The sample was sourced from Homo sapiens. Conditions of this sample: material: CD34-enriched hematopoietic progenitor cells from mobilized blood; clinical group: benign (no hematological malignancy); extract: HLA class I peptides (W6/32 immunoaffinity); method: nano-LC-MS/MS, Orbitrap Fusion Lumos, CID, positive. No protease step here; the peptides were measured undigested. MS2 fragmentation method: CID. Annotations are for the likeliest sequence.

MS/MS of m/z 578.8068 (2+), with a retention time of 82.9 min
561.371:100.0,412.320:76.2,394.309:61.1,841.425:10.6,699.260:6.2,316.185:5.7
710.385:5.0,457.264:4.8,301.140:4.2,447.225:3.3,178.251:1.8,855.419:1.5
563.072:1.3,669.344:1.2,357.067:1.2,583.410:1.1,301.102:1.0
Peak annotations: 841.425 -> b(7) | 316.185 -> y(3) | 710.385 -> b(6) | 447.225 -> y(4)
Proposed sequence: KTFSFVMPSL
Conf.: toss-up, 60%
Lower-ranked matches: anything else (toss-up, 40%)